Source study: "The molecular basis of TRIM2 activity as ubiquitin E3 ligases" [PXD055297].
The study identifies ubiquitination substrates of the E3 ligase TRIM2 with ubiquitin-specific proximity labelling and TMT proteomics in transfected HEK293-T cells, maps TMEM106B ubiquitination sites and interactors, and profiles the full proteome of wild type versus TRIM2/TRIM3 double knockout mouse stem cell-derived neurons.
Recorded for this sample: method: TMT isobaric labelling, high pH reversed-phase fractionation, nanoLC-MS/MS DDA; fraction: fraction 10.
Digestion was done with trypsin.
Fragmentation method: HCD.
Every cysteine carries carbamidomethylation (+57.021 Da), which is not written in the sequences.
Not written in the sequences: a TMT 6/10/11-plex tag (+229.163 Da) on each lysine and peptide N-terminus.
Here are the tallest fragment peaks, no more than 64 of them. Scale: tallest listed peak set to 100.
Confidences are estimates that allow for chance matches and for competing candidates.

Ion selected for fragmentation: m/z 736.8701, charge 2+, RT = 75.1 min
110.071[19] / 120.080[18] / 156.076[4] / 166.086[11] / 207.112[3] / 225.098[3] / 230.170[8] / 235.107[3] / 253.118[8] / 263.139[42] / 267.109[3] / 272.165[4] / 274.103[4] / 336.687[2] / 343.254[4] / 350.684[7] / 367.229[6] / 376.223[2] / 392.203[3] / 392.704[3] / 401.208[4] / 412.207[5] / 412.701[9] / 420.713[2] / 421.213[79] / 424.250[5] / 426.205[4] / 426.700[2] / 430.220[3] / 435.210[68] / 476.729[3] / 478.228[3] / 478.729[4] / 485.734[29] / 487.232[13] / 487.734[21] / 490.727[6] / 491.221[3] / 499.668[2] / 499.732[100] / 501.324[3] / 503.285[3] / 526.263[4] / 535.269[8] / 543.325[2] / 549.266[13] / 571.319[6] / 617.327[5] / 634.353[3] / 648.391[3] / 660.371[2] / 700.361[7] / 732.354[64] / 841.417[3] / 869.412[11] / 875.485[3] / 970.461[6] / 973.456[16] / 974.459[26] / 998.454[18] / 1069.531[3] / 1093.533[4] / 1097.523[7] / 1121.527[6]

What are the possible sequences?
LCNDHEVLPF (confidence 0.99)

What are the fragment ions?
110.071  Imm-H
120.080  Imm-F
166.086  y1+
230.170  cleaved tag
263.139  y2+
267.109  int(HE)
343.254  b1+
376.223  y3+
426.205  b5-H2O++
426.700  b5-NH3++
435.210  b5++
476.729  y8-H2O++
485.734  y8++
490.727  b6-H2O++
491.221  b6-NH3++
499.732  b6++
503.285  b2+
549.266  b7++
617.327  b3+
732.354  b4+
841.417  a5+
869.412  b5+
970.461  y8+
998.454  b6+
1069.531  a7+
1097.523  b7+

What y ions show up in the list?
y1, y2, y3 and y8.